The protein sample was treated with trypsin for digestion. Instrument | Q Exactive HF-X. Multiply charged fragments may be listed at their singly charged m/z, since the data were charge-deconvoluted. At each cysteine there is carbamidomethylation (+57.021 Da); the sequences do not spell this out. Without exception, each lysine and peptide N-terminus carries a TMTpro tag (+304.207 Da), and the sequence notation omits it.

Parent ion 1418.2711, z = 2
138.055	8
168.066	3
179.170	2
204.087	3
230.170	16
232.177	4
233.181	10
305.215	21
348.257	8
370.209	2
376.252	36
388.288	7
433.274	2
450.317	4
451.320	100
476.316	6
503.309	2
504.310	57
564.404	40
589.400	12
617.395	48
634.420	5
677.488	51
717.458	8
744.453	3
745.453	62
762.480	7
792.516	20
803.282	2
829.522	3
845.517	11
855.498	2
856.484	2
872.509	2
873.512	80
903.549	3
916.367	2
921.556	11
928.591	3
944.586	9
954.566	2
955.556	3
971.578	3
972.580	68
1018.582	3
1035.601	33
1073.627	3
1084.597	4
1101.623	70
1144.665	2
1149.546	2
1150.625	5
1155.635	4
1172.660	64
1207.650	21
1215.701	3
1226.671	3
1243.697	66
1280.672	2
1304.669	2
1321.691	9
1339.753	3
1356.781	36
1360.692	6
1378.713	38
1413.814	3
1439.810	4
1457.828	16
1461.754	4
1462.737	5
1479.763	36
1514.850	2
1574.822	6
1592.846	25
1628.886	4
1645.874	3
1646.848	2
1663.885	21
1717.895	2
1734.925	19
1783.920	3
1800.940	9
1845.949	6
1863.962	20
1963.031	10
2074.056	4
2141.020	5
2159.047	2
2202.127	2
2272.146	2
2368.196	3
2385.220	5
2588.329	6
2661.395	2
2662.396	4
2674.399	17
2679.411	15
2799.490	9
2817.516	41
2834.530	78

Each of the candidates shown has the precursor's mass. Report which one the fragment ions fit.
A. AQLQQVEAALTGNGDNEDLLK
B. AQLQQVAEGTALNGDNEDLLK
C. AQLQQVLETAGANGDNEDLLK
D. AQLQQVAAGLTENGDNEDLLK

Selected: A, AQLQQVEAALTGNGDNEDLLK.

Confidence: very high
Fragment annotation: y(1) 451.320 | b(5) 873.512 | b(7) 1101.623 | b(6) 972.580 | b(9) 1243.697 | b(8) 1172.660 | b(4) 745.453 | b(2) 504.310 | y(3) 677.488 | b(3) 617.395 | y(2) 564.404 | y(10) 1378.713 | y(11) 1479.763 | b(1) 376.252 | b(10) 1356.781 | y(6) 1035.601 | y(12) 1592.846 | y(13) 1663.885 | y(8) 1207.650 | intact tag 305.215 | y(4) 792.516 | y(15) 1863.962 | y(14) 1734.925 | b(11) 1457.828 | a(3) 589.400 | y(5) 921.556 | a(5) 845.517 | y(16) 1963.031 | b(15) 1800.940 | a(6) 944.586 | y(9) 1321.691 | a(4) 717.458 | a(1) 348.257 | y(10)-H2O 1360.692 | a(2) 476.316 | y(12)-H2O 1574.822 | y(15)-H2O 1845.949 | y(7) 1150.625 | y(11)-NH3 1462.737 | b(20) 2385.220 | b(11)-H2O 1439.810 | b(13) 1628.886 | b(8)-NH3 1155.635 | y(11)-H2O 1461.754 | b(7)-NH3 1084.597 | y(17)-NH3 2074.056 | b(6)-NH3 955.556 | b(9)-NH3 1226.671 | a(7) 1073.627 | y(5)-H2O 903.549 | y(13)-H2O 1645.874 | y(6)-NH3 1018.582 | b(15)-NH3 1783.920 | b(20)-NH3 2368.196 | b(10)-NH3 1339.753 | a(9) 1215.701 | internal QLQ 370.209 | a(8) 1144.665 | b(19) 2272.146 | b(12) 1514.850 | b(5)-H2O 855.498 | b(18) 2159.047 | y(14)-NH3 1717.895 | y(13)-NH3 1646.848 | b(5)-NH3 856.484 | b(6)-H2O 954.566 | y(18)-NH3 2202.127 | y(9)-NH3 1304.669